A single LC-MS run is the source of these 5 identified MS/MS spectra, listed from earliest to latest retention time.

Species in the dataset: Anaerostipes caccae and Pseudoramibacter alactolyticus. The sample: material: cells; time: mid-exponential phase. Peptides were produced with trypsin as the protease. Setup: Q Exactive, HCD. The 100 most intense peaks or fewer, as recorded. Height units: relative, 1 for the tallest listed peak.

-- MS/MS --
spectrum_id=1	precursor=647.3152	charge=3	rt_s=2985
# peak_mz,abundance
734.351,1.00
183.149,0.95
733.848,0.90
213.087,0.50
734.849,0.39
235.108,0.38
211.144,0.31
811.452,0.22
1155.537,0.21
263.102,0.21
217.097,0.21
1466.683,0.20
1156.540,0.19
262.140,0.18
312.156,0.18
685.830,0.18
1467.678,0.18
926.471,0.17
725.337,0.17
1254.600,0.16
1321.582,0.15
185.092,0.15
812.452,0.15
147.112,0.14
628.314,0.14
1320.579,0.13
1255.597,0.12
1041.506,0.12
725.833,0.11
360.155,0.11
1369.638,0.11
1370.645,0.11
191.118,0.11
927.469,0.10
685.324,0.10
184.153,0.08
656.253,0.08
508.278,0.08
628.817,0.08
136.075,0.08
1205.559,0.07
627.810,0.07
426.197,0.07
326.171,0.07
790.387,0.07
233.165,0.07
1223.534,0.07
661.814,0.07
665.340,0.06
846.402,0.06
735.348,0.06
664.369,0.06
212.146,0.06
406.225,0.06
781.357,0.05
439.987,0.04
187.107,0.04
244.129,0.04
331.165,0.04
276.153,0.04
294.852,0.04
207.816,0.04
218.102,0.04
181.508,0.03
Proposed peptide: FDPLPDVNDDFRFVDK at M+1, very high
Explained intensity: 85%; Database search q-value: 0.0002; Organism: Pseudoramibacter alactolyticus; Observed mass: 1938.924 Da (M+1 peak); Stretches of unproven order: F1-D2, F13-V14
Fragment matches: 147.112 y1+, 183.149 int(PL-CO), 184.153 int(PL-CO) isotope, 185.092 int(DP-CO), 211.144 int(PL), 212.146 int(PL) isotope, 213.087 int(DP), 235.108 a2+, 244.129 y2-H2O+, 262.140 y2+, 263.102 b2+, 312.156 int(PDV), 326.171 int(DPL), 360.155 b3+, 406.225 y6++, 426.197 int(PDVN), 508.278 y4+, 627.810 y10++, 628.314 y10++ isotope, 628.817 y10++ 2nd isotope, 656.253 int(PDVNDD), 664.369 y5+, 685.324 b6+, 725.337 y12-NH3++, 725.833 y12-NH3++ isotope, 733.848 y12++, 734.351 y12++ isotope, 734.849 y12++ 2nd isotope, 735.348 y12++ 3rd isotope, 781.357 b13-NH3++, 790.387 y13++, 811.452 y6+, 812.452 y6+ isotope, 926.471 y7+, 927.469 y7+ isotope, 1041.506 y8+, 1155.537 y9+, 1156.540 y9+ isotope, 1254.600 y10+, 1255.597 y10+ isotope, 1369.638 y11+, 1370.645 y11+ isotope, 1466.683 y12+, 1467.678 y12+ isotope

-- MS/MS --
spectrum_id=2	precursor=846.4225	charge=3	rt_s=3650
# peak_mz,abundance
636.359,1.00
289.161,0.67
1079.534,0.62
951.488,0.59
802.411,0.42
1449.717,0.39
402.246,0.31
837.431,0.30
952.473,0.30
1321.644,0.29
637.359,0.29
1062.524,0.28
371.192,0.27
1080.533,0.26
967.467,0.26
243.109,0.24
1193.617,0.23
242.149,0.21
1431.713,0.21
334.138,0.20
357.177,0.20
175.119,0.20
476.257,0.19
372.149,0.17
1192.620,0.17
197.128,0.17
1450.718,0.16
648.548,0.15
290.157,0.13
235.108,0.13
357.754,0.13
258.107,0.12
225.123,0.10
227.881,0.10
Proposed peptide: GLADFVNQELQEIQNSNPHINR at M+1, very high
Explained intensity: 78%; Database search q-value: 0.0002; Organism: Pseudoramibacter alactolyticus; Observed mass: 2536.246 Da (M+1 peak); Stretches of unproven order: G1-A3, F5-V6, N7-L10, S16-N17, P18-H19
Fragment matches: 175.119 y1+, 242.149 b3+, 243.109 int(NQ), 258.107 int(QE), 289.161 y2+, 334.138 int(ADF), 357.177 b4+, 371.192 int(QEL), 372.149 int(NQE), 402.246 y3+, 636.359 y5+, 637.359 y5+ isotope, 837.431 y7+, 951.488 y8+, 967.467 y16++, 1079.534 y9+, 1080.533 y9+ isotope, 1192.620 y10+, 1193.617 y10+ isotope, 1321.644 y11+, 1431.713 y12-H2O+, 1449.717 y12+, 1450.718 y12+ isotope

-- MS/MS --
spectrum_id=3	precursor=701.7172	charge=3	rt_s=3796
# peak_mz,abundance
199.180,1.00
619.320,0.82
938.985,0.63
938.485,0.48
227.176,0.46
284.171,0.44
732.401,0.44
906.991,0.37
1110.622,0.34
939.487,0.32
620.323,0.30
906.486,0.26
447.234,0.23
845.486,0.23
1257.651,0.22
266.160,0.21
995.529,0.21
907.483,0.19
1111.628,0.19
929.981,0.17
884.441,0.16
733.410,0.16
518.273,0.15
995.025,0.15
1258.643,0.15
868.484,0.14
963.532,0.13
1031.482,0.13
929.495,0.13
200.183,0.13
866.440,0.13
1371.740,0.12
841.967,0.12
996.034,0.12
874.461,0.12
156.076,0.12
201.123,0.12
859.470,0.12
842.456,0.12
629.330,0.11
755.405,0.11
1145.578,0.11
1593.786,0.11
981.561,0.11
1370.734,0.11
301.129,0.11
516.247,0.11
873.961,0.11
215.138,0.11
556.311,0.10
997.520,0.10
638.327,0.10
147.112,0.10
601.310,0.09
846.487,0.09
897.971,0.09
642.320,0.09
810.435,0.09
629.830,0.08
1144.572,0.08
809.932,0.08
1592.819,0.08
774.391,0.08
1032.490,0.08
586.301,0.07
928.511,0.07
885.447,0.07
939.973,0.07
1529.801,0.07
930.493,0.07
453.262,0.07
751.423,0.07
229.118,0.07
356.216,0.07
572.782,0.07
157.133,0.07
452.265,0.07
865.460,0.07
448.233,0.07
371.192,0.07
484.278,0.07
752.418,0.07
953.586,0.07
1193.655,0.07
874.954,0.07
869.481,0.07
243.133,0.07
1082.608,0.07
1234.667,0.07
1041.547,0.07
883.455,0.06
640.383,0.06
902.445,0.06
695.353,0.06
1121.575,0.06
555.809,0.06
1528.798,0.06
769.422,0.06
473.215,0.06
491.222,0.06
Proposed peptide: LLEQIRDLEM[Oxidation]LITAYHK at M+1, very high
Explained intensity: 73%; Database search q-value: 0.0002; Organism: Pseudoramibacter alactolyticus; Observed mass: 2102.130 Da (M+1 peak); Stretches of unproven order: I5-D7
Fragment matches: 147.112 y1+, 199.180 a2+, 200.183 a2+ isotope, 201.123 int(DL-CO), 215.138 int(IT), 227.176 b2+, 229.118 int(DL), 243.133 int(LE), 266.160 y2-H2O+, 284.171 y2+, 301.129 int(YH), 356.216 b3+, 371.192 int(LEQ), 447.234 y3+, 448.233 y3+ isotope, 473.215 int(TAYH), 484.278 b4+, 518.273 y4+, 555.809 b9++, 556.311 b9++ isotope, 601.310 y5-H2O+, 619.320 y5+, 620.323 y5+ isotope, 629.330 b10++, 629.830 b10++ isotope, 732.401 y6+, 733.410 y6+ isotope, 809.932 y13++, 810.435 y13++ isotope, 841.967 y14-CH4SO++, 845.486 y7+, 846.487 y7+ isotope, 865.460 y14-NH3++, 868.484 b7+, 869.481 b7+ isotope, 873.961 y14++, 874.461 y14++ isotope, 906.486 y15-CH4SO++, 906.991 y15-CH4SO++ isotope, 929.981 y15-NH3++, 938.485 y15++, 938.985 y15++ isotope, 939.487 y15++ 2nd isotope, 981.561 b8+, 995.025 y16++, 995.529 y16++ isotope, 996.034 y16++ 2nd isotope, 1110.622 b9+, 1111.628 b9+ isotope, 1121.575 y9+, 1193.655 b10-CH4SO+, 1257.651 b10+, 1258.643 b10+ isotope, 1370.734 b11+, 1371.740 b11+ isotope

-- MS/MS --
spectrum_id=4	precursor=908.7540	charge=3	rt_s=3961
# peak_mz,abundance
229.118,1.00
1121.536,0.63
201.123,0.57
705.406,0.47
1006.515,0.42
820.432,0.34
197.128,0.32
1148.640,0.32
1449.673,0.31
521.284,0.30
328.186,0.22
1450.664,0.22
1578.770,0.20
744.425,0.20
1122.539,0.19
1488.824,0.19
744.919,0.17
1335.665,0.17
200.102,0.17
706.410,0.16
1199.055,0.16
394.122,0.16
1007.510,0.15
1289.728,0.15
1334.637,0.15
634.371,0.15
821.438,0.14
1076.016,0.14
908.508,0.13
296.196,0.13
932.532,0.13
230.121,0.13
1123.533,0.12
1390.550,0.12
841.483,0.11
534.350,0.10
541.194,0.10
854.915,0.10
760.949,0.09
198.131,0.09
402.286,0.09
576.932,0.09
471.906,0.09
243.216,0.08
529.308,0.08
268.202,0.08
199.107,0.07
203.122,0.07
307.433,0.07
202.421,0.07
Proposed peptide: VEVMDYDFFKDNVDWDAIQAFR at M+1, high
Explained intensity: 59%; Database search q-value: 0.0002; Organism: Pseudoramibacter alactolyticus; Observed mass: 2723.240 Da (M+1 peak); Stretches of unproven order: V1-E2, M4-K10, N12-V13, Q19-R22
Fragment matches: 200.102 int(QA), 201.123 a2+, 229.118 b2+, 230.121 b2+ isotope, 328.186 b3+, 394.122 int(DYD), 521.284 y4+, 541.194 int(DYDF), 634.371 y5+, 705.406 y6+, 706.410 y6+ isotope, 820.432 y7+, 821.438 y7+ isotope, 1006.515 y8+, 1007.510 y8+ isotope, 1121.536 y9+, 1122.539 y9+ isotope, 1123.533 y9+ 2nd isotope, 1334.637 y11+, 1449.673 y12+

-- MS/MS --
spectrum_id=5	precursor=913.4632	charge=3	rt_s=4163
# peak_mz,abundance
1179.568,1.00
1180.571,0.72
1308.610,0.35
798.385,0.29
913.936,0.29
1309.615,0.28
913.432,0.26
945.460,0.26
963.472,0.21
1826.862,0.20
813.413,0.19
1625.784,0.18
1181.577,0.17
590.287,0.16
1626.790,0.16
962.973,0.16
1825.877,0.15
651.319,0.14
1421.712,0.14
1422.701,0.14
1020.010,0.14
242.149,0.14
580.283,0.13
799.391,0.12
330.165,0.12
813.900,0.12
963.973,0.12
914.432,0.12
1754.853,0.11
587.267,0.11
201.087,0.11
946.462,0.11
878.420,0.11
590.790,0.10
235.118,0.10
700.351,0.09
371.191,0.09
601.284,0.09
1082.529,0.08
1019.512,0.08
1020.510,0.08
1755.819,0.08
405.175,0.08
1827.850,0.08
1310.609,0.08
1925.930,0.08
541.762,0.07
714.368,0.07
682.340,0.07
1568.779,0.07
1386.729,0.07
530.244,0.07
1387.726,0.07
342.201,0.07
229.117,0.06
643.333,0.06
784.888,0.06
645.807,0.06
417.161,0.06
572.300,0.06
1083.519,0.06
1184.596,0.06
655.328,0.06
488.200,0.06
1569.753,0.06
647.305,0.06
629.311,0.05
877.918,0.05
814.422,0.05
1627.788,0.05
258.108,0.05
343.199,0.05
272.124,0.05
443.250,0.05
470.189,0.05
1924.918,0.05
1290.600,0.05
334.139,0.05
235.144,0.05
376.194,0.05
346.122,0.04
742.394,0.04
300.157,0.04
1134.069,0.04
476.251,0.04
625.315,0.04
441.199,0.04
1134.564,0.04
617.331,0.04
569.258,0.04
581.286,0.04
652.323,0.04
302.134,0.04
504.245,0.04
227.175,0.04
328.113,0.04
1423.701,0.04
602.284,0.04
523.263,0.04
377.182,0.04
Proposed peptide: VAAETDLLVAEGFIEPHFFAGFSGGR at M+1, very high
Explained intensity: 73%; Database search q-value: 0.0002; Organism: Pseudoramibacter alactolyticus; Observed mass: 2737.368 Da (M+1 peak); Stretches of unproven order: V1-A3, T5-D6, S23-R26
Fragment matches: 201.087 int(AE), 227.175 int(LL), 229.117 int(DL), 235.118 int(PH), 242.149 b3+, 258.108 int(AEG), 272.124 int(AAE), 300.157 int(VAE), 302.134 int(AET), 328.113 int(ETD-H2O), 330.165 int(TDL), 334.139 int(EGF), 342.201 int(DLL), 343.199 a4+, 346.122 int(ETD), 371.191 b4+, 376.194 y4+, 405.175 int(AEGF), 417.161 int(AETD), 443.250 int(TDLL), 523.263 y5+, 541.762 y10++, 569.258 b6-H2O+, 580.283 y6+, 581.286 y6+ isotope, 587.267 b6+, 590.287 y11++, 590.790 y11++ isotope, 645.807 y12-H2O++, 651.319 y7+, 652.323 y7+ isotope, 682.340 b7-H2O+, 700.351 b7+, 784.888 y14++, 798.385 y8+, 799.391 y8+ isotope, 877.918 y16++, 878.420 y16++ isotope, 945.460 y9+, 946.462 y9+ isotope, 962.973 y18++, 963.472 y18++ isotope, 963.973 y18++ 2nd isotope, 1019.512 y19++, 1020.010 y19++ isotope, 1020.510 y19++ 2nd isotope, 1082.529 y10+, 1179.568 y11+, 1180.571 y11+ isotope, 1181.577 y11+ 2nd isotope, 1290.600 y12-H2O+, 1308.610 y12+, 1309.615 y12+ isotope, 1310.609 y12+ 2nd isotope, 1421.712 y13+, 1568.779 y14+, 1625.784 y15+, 1626.790 y15+ isotope, 1627.788 y15+ 2nd isotope, 1754.853 y16+, 1825.877 y17+, 1924.918 y18+, 1925.930 y18+ isotope